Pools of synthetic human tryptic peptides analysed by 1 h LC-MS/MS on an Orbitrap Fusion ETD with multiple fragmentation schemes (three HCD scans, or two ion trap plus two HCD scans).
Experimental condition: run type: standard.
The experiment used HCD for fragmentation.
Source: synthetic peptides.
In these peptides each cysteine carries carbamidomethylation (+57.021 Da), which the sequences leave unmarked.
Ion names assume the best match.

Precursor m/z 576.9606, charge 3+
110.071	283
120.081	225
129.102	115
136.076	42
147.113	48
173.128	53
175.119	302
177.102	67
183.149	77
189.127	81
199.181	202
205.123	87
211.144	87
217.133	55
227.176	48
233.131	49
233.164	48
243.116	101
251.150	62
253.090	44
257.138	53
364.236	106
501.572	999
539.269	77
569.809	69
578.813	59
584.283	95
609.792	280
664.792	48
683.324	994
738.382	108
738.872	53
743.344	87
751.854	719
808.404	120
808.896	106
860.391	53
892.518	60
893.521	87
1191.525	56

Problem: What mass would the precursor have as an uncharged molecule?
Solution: The expression (m/z − 1.00728) × 3 evaluates to 1727.860 Da.

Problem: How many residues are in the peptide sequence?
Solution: 13 amino acid residues.

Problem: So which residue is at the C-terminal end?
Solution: That is arginine (R).

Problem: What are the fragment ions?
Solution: 110.071 -> H immonium, 120.081 -> F immonium, 175.119 -> y1, 199.181 -> a2, 227.176 -> b2, 251.150 -> int(LH), 364.236 -> b3, 501.572 -> y11+++, 539.269 -> y12+++, 584.283 -> y4, 609.792 -> y9++, 683.324 -> y10++, 743.344 -> y11-NH3++, 751.854 -> y11++, 808.404 -> y12++, 860.391 -> y6

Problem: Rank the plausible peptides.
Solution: LLHFARMFEFFDR [near certain, 99%]